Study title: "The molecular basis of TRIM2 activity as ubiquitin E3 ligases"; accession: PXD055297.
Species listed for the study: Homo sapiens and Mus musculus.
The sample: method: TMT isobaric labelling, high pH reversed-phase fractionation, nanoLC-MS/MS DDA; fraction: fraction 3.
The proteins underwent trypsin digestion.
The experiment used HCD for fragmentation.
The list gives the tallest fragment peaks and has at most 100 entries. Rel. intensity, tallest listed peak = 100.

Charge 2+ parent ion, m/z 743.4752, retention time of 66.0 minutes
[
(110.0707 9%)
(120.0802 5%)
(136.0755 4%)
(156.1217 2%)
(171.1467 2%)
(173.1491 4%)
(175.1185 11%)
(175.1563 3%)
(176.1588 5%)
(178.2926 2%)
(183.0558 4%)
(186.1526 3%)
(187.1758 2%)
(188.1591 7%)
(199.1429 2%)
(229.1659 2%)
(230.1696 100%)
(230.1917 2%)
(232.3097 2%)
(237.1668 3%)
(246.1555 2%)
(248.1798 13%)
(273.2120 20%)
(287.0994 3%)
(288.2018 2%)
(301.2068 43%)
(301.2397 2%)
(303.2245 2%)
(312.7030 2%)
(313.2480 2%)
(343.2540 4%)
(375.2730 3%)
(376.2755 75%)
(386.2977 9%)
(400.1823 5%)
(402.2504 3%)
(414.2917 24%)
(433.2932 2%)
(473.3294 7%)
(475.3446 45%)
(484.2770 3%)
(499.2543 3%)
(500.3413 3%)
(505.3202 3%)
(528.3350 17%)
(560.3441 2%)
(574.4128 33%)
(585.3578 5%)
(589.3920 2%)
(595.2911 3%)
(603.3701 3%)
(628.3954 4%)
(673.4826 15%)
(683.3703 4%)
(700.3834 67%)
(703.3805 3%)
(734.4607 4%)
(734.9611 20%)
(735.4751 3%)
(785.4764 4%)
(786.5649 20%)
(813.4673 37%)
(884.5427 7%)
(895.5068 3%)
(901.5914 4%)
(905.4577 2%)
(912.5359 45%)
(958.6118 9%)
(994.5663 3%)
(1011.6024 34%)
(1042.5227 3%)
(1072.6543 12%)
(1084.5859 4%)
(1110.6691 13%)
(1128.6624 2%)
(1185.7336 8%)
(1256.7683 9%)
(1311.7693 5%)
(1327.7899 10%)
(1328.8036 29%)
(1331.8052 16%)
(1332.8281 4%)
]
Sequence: (tmt)-ALNGDLVVVK(tmt)
Confidence: very strong, 99%
Molecular formula: C62[13C]8H122N14[15N]2O18 | Theoretical neutral mass: 1484.9332 Da | Cleavages seen: 9 of 9 | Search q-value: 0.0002 | Neutral mass: 1484.936 Da | Order taken from the database: none
What each peak is:
  230.17 intact tag
  376.28 y(1)
  700.38 b(5)
  475.34 y(2)
  912.54 b(7)
  301.21 b(1)
  813.47 b(6)
  1011.60 b(8)
  574.41 y(3)
  414.29 b(2)
  273.21 a(1)
  734.96 precursor-NH3^2
  786.56 y(5)
  528.34 b(3)
  673.48 y(4)
  1110.67 b(9)
  1072.65 y(8)
  958.61 y(7)
  386.30 a(2)
  1185.73 y(9)
  884.54 a(7)
  585.36 b(4)
  400.18 internal-LNGD
  901.59 y(6)
  785.48 a(6)
  287.10 internal-NGD
  500.34 a(3)
  895.51 b(7)-NH3
  199.14 internal-VV